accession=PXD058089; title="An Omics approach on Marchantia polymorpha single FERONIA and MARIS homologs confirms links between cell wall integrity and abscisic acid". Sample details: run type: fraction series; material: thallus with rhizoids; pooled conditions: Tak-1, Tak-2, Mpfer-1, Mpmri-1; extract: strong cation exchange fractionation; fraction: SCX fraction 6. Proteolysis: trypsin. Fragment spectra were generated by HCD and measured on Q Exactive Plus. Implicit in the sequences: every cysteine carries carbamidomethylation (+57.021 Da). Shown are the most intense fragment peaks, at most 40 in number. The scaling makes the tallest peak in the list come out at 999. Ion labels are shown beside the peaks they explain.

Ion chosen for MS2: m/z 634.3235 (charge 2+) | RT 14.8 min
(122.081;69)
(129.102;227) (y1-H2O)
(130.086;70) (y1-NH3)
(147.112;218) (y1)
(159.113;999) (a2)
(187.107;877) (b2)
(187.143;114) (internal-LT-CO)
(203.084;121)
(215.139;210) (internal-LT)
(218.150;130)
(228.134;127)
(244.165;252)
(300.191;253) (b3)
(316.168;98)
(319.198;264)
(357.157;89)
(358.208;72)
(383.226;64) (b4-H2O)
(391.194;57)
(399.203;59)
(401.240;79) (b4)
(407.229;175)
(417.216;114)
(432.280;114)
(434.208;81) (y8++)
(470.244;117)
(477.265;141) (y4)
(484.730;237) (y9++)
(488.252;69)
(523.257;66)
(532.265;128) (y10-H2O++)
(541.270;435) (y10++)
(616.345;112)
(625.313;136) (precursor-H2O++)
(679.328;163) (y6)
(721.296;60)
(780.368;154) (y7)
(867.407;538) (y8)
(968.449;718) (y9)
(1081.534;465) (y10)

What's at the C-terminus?
Lysine, written K.

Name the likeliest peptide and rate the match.
1. SVLTSTSDKSDK (confidence 0.99)

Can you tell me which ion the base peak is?
That's a2 at m/z 159.113, in other words the first 2 residues (SV), charge 1+, minus CO.

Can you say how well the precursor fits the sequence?
Calculated m/z: 634.3224; error: +1.7 ppm.

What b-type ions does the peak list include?
b2, b3 and b4.